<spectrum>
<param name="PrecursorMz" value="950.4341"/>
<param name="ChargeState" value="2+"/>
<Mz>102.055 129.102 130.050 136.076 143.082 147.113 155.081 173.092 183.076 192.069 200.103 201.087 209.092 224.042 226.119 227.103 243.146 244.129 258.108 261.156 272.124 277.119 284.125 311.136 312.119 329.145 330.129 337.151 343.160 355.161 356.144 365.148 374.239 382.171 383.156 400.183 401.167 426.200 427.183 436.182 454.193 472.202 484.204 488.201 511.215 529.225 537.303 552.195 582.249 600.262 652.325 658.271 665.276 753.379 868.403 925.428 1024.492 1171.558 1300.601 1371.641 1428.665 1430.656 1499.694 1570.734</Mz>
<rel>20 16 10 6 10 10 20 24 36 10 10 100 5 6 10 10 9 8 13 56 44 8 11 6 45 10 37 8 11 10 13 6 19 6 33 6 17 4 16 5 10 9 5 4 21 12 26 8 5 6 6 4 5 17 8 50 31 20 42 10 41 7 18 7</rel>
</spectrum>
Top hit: unassigned
Observed mass: 1898.854 Da

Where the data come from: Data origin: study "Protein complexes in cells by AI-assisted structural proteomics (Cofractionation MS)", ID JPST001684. This one is from Bacillus subtilis subsp. subtilis str. 168. The sample: strain: 168. Digested with trypsin. The instrument was Q Exactive.